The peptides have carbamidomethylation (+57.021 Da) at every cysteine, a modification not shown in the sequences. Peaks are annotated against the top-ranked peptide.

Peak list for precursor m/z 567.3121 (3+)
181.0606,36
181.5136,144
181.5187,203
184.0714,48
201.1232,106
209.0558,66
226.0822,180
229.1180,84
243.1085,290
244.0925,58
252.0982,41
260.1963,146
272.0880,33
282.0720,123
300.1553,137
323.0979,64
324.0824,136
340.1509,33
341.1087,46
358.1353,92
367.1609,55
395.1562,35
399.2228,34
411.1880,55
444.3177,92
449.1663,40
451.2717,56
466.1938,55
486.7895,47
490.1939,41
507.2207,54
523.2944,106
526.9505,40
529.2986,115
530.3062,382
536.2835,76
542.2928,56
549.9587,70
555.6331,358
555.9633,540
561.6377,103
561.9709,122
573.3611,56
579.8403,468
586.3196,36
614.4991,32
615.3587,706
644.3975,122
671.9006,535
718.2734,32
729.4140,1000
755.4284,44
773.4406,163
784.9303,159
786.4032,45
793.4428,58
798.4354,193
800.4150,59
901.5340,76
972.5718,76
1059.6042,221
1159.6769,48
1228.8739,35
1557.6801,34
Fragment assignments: y2 at 260.1963; y4 at 444.3177; y5 at 573.3611; y6 at 644.3975; y7 at 773.4406; y8 at 901.5340; y8(2+) at 451.2717; y9 at 972.5718; y9(2+) at 486.7895; y10 at 1059.6042; y10(2+) at 530.3062; y11(2+) at 579.8403; y12(2+) at 615.3587; y13(2+) at 671.9006; y14(2+) at 729.4140; y15(2+) at 793.4428; y15(3+) at 529.2986; b2 at 243.1085; b3 at 358.1353; y7-H2O at 755.4284; y15-NH3(2+) at 784.9303; b2-NH3 at 226.0822; b3-NH3 at 341.1087; precursor-NH3(3+) at 561.6377; int(DL-CO) at 201.1232; int(DL) at 229.1180; int(QD) at 244.0925; int(DLA) at 300.1553; int(DLAV) at 399.2228; precursor-NH3(3+) iso1 at 561.9709
Sequences that fit:
1) NQDLAVSAKEAEALLK | 99%
Formula: C73H126N20O26
Calculated monoisotopic mass: 1698.9152 Da
Precursor error: -0.4 ppm
Bond coverage: 13 of 15
Protein match: AAA+ ATPase domain-containing protein (CHLRE_11g476050v5, A0A2K3D8D3)
Residues: 1585-1600
Organism: Chlamydomonas reinhardtii
Order not fixed by the main ion series: A13-L14, L15-K16

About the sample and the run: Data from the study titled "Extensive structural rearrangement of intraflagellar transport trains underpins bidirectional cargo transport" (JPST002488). Taxonomy: Chlamydomonas reinhardtii. Digestion was done with trypsin. Tandem mass spectra were obtained on Orbitrap Eclipse.